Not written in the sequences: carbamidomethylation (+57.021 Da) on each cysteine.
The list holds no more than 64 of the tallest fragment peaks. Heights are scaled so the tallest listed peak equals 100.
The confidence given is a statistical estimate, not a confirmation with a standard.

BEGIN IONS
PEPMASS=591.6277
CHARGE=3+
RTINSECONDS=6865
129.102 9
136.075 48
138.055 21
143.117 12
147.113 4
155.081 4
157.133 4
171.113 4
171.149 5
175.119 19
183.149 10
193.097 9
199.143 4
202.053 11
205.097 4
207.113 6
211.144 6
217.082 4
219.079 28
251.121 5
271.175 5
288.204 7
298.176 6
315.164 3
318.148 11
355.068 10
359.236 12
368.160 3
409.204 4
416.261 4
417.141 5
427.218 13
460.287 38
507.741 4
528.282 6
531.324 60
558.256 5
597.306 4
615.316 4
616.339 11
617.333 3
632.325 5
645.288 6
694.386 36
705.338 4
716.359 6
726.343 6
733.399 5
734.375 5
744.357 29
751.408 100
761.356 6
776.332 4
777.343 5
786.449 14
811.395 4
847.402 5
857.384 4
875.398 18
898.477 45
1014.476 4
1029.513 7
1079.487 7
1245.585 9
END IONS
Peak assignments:
ion	m/z
Imm-Y	136.075
b2-CH4SO	155.081
y1	175.119
int(PL-CO)	183.149
int(FG)	205.097
int(PL)	211.144
int(SE)	217.082
b2	219.079
y2-NH3	271.175
y2	288.204
int(PLS)	298.176
b3	318.148
y3	359.236
int(FGY)	368.160
int(PLSE)	427.218
y4	460.287
b5	528.282
y5	531.324
int(PLSEM)	558.256
b6-H2O	597.306
b6	615.316
y6	694.386
a7	716.359
b7-H2O	726.343
y7-H2O	733.399
y7-NH3	734.375
b7	744.357
y7	751.408
b8-CH4SO	811.395
a8	847.402
b8-H2O	857.384
b8	875.398
y8	898.477
y9	1029.513
b10	1079.487
y11	1245.585
Putative peptide: AM[+15.9949]VPLSEMFGYATALR
Certainty: confident, 99%
Formula: C79H125N19O23S2
Precursor error: -1.4 ppm
Bond coverage: 13 of 15
Residues the ladder does not order: A1-M2, P4-L5

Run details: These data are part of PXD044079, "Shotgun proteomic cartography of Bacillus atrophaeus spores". Material from Bacillus atrophaeus ATCC 9372 was analysed. The sample: strain: ATCC 9372; material: spores; extract: SDS-PAGE single band, trypsin digest. The proteins underwent trypsin digestion. These spectra were measured on Q Exactive HF.